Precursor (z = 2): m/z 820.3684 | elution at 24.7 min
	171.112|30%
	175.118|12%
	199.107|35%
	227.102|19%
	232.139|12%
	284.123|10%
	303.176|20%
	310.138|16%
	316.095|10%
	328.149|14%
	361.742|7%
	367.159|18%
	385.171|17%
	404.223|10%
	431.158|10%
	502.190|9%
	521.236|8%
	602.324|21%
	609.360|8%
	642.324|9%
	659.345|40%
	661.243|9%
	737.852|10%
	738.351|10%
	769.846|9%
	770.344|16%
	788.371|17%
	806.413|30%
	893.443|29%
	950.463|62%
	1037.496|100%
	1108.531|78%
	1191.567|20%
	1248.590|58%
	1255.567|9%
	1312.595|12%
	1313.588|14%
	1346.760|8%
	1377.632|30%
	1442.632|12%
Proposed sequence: TPEGM(ox)ASGSFGPTTAGR, 99%
Molecular formula: C67H106N20O26S
Calculated mass: 1638.7308 Da
Precursor error: -5.2 ppm
Share of listed intensity explained: 90%
Bonds covered: 15 of 16
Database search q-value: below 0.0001
Source protein: Fumarate hydratase class I (Fjoh_0881, A5FLK6)
Location: 423-439
Protein's organism: Flavobacterium johnsoniae
Order not fixed by the main ion series: P12-T13
Explained peaks: 171.112 (a2) | 175.118 (y1) | 199.107 (b2) | 227.102 (int PE) | 232.139 (y2) | 284.123 (int PEG) | 303.176 (y3) | 310.138 (b3-H2O) | 328.149 (b3) | 367.159 (b4-H2O) | 385.171 (b4) | 404.223 (y4) | 431.158 (int PEGM(ox)) | 602.324 (y6) | 642.324 (y7-NH3) | 659.345 (y7) | 737.852 (y16-CH4SO^2) | 738.351 (y16-CH4SO^2 M+1) | 769.846 (y16^2) | 788.371 (precursor-CH4SO^2) | 806.413 (y8) | 893.443 (y9) | 950.463 (y10) | 1037.496 (y11) | 1108.531 (y12) | 1191.567 (y13-CH4SO) | 1248.590 (y14-CH4SO) | 1255.567 (y13) | 1312.595 (y14) | 1313.588 (y14 M+1) | 1377.632 (y15-CH4SO)

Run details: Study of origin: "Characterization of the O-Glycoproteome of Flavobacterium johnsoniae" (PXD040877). Sample origin: Flavobacterium johnsoniae UW101. The protease used was trypsin. The measurements were made on Orbitrap Fusion Lumos.